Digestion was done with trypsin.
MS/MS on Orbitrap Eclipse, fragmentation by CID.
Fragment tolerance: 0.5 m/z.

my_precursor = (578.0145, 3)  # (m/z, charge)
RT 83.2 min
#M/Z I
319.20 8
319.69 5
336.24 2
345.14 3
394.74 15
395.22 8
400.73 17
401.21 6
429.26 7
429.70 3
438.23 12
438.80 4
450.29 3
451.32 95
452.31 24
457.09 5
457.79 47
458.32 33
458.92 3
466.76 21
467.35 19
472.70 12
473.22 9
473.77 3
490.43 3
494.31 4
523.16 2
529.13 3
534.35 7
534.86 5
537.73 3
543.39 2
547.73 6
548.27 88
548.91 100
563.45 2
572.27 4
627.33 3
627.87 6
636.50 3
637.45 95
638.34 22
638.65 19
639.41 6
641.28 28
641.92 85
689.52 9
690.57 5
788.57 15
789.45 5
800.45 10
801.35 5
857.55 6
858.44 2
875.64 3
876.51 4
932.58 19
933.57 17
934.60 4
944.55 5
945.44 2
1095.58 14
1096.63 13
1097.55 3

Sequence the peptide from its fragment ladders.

The precursor has m/z 578.0145 and charge 3+, which gives a neutral mass of 1731.022 Da.

Take water plus a proton (19.018) as the start and read the y series from the C-terminus:
y1 451.32: +432.30 = K(+304.21)
y2 637.45: +186.13 = W
y3 800.45: +163.00 = Y
y5 944.55: +144.10 = tentatively G + S, order unknown
From the final y ion to the full peptide (MH+): 787.48 = a gap (residues unknown)

Stepping through the b ions from the N-terminus, beginning from a proton (1.007):
b? 689.52: +688.51 = a gap (residues unknown)
b? 788.57: +99.05 = V
b? 875.64: +87.07 = S
b? 932.58: +56.94 = G
b? 1095.58: +163.00 = Y
From the final b ion to the full peptide (MH+, water subtracted): 618.44 = tentatively K(+304.21) + W, order unknown

These steps get as far as <688.51>VSGYWK[TMTpro], leaving the gaps open.

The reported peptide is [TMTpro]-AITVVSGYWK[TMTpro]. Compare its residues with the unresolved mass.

[TMTpro]-AITV weighs 688.444, for the gap of 688.51.
The whole peptide comes to 1731.022 Da, against 1731.022 measured.

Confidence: 99%
Assignments: y2++ = 319.20 | b5++ = 394.74 | y3++ = 400.73 | b6++ = 438.23 | y1 = 451.32 | y1 iso1 = 452.31 | b7-H2O++ = 457.79 | b7++ = 466.76 | y5++ = 472.70 | b8++ = 548.27 | y2 = 637.45 | y2 iso1 = 638.34 | b9++ = 641.28 | b4 = 689.52 | b4 iso1 = 690.57 | b5 = 788.57 | b5 iso1 = 789.45 | y3 = 800.45 | y3 iso1 = 801.35 | b6 = 875.64 | b7 = 932.58 | y5 = 944.55 | y5 iso1 = 945.44 | b8 = 1095.58